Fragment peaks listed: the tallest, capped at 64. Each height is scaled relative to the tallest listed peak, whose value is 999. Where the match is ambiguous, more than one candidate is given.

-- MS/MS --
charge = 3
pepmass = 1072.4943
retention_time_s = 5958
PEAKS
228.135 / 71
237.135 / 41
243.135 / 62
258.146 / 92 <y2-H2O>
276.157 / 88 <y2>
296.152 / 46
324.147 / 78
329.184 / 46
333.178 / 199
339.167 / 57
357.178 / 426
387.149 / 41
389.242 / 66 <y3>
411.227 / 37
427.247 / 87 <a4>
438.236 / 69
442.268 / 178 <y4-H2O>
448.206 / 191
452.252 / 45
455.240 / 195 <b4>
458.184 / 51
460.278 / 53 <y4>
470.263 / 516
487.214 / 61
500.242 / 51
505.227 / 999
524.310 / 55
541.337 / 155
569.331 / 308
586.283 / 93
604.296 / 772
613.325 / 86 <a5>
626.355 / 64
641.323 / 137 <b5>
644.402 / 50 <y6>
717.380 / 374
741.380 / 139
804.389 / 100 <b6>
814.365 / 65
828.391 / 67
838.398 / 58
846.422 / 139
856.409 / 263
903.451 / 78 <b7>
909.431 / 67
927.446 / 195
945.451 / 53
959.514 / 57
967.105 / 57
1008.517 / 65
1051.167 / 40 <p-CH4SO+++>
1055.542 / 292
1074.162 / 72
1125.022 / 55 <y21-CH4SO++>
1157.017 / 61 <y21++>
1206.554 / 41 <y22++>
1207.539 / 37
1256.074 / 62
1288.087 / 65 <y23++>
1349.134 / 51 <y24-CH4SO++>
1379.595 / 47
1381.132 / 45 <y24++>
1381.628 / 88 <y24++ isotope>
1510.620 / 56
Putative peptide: AFVHWYVGEGM[Oxidation]EEGEFSEAREDLAALEK
ID confidence: highly likely
Modified residues: oxidation on M11; Formula: C143H207N35O48S; Precursor mass error: +1.8 ppm; Matched intensity: 20%; Backbone bonds with an ion: 8 of 27; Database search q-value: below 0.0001; Measured neutral mass: 3214.461 Da

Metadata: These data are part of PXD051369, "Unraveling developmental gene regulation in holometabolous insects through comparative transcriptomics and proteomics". Derived from Bombyx mori. Conditions of this sample: material: whole animal; time: pupa, day 3 post-pupation; stage: pupa. Digestion of the proteins employed trypsin. Setup: Orbitrap Exploris 480, HCD.